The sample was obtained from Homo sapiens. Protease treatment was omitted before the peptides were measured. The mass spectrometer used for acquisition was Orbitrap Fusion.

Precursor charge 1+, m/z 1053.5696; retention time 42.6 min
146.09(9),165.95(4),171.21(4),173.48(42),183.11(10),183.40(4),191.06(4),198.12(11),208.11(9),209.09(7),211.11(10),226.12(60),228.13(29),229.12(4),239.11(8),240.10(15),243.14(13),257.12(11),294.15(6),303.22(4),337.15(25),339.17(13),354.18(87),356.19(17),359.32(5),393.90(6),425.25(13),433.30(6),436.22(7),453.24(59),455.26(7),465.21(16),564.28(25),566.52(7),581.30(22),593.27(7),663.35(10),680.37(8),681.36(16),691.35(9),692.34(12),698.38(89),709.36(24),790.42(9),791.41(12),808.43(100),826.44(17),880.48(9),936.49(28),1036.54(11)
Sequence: VQQPQQVQV (prob. 0.99)
Modifications: none; Elemental formula: C45H76N14O15; Theoretical neutral mass: 1052.5615 Da; Precursor error: +0.8 ppm; Explained intensity: 72%; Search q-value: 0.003; Protein match: Transcriptional regulator QRICH1 (QRICH1, Q2TAL8); Position in protein: 96-104; Precursor neutral mass: 1052.562 Da; Residues the ladder does not order: V1-Q2
Identified fragments:
146.09(9) (none),165.95(4) (none),171.21(4) (none),173.48(42) (none),183.11(10) (none),183.40(4) (none),191.06(4) (none),198.12(11) (internal-QP-CO),208.11(9) (none),209.09(7) (none),211.11(10) (none),226.12(60) (internal-QP),228.13(29) (b2+),229.12(4) (none),239.11(8) (none),240.10(15) (none),243.14(13) (none),257.12(11) (internal-QQ),294.15(6) (none),303.22(4) (none),337.15(25) (none),339.17(13) (none),354.18(87) (internal-QQP),356.19(17) (b3+),359.32(5) (none),393.90(6) (none),425.25(13) (a4+),433.30(6) (none),436.22(7) (b4-NH3+),453.24(59) (b4+),455.26(7) (y4-H2O+),465.21(16) (none),564.28(25) (b5-NH3+),566.52(7) (none),581.30(22) (b5+),593.27(7) (none),663.35(10) (none),680.37(8) (none),681.36(16) (y6-NH3+),691.35(9) (b6-H2O+),692.34(12) (b6-NH3+),698.38(89) (y6+),709.36(24) (b6+),790.42(9) (b7-H2O+),791.41(12) (b7-NH3+),808.43(100) (b7+),826.44(17) (y7+),880.48(9) (none),936.49(28) (b8+),1036.54(11) (precursor-NH3+)